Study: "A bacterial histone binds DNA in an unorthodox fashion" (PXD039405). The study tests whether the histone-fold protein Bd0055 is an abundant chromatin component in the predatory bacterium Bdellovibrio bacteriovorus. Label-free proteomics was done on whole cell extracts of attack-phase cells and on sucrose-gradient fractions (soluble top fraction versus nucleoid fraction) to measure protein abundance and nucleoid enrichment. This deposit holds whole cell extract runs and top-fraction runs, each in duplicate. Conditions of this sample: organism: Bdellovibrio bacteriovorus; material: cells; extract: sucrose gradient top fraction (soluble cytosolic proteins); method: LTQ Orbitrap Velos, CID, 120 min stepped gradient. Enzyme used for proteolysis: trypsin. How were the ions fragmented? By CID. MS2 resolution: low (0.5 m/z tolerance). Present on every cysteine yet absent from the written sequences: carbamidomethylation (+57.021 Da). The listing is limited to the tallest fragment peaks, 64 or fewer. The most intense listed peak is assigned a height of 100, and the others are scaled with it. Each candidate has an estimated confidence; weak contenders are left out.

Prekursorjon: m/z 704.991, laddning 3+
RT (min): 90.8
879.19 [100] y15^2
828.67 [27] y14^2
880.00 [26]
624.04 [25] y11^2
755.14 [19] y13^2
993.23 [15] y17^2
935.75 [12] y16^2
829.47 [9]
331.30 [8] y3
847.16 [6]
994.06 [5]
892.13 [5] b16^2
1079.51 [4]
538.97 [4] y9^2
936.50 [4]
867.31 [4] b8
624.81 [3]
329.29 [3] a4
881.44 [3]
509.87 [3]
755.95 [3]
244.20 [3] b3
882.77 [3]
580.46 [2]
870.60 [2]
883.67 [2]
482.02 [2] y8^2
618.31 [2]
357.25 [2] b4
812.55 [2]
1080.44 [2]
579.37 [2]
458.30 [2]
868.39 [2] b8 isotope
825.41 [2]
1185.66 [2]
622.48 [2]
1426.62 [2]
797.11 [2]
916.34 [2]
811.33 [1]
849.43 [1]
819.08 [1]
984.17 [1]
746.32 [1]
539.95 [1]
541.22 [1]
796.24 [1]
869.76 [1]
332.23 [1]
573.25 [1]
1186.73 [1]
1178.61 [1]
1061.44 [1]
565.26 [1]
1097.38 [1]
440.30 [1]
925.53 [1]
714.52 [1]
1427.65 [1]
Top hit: GADITM[Oxidation]VYGINHESYDPSK
Posterior probability: 50%
Alternative assignments: GADLTM[Oxidation]VYGINHESYDPSK, probability 50%
I/L variants: identical fragment masses.
Precursor neutral mass: 2111.951 Da